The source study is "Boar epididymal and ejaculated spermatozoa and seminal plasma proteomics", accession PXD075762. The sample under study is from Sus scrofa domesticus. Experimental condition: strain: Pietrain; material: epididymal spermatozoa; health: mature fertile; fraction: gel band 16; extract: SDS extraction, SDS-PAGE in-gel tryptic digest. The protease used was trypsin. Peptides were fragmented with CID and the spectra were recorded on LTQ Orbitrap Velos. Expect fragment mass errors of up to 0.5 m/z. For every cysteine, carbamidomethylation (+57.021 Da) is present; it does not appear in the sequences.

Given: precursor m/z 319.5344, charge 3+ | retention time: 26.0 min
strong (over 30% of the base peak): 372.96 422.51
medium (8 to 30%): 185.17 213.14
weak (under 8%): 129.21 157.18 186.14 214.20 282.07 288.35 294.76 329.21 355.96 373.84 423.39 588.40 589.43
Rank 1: IVGVGDKIR
Confidence: firm, 99%
Formula: C42H77N13O12
Theoretical neutral mass: 955.5815 Da
Mass error: -0.1 ppm
Explained intensity: 91%
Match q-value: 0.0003
Protein match: ATP synthase subunit gamma (ATP5C1, A0A0B8RW24)
Protein positions: 130-138
Order not shown by the fragments: G3-V4, G5-R9
Peak assignments: 372.96 is y7++, 422.51 is y8++, 185.17 is b4++ or a2, 213.14 is b2, 294.76 is y5++, 588.40 is y5